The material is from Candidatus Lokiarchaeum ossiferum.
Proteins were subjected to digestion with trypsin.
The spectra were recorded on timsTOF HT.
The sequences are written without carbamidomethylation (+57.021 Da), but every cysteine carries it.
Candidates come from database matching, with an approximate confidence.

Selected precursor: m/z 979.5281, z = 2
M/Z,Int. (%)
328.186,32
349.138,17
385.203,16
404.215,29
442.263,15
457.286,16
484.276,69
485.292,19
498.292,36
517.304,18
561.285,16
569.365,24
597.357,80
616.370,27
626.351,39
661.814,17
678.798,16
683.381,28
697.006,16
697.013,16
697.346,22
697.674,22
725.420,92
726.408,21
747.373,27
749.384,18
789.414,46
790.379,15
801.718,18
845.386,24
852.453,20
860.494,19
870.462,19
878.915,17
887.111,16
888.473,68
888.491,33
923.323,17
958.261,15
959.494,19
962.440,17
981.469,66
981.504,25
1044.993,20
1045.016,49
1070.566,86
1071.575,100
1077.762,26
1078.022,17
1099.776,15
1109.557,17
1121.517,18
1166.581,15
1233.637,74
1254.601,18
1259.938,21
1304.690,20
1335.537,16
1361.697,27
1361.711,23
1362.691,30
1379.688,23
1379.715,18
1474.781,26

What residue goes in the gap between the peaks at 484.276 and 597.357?
The residue matching the gap of 113.081 is leucine or isoleucine (L/I), residue mass 113.084.

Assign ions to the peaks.
404.215 y3 +QEK; 517.304 y4 +I; 616.370 y5 +V; 1070.566 y9; 1233.637 y10 +Y; 1304.690 y11 +A; 1361.697 y12 +G; 1474.781 y13 +L; 385.203 b4; 484.276 b5 +V; 597.357 b6 +L; 725.420 b8 +GA; 888.491 b9 +Y; 870.462 b9-H2O; 569.365 a6; 860.494 a9; 328.186 VEV internal; 1071.575 y9 isotope; 1362.691 y12 isotope

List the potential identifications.
VGVEVLGAYPEEVVIQEK [almost certain, 99%]

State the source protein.
Uncharacterized protein (NEF87_001535, A0ABY6HP08), residues 14 to 31 (shared; other genes: 2).

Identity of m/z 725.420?
The ion b8 gives the peak at m/z 725.420; it corresponds to the first 8 residues (VGVEVLGA), charge 1+.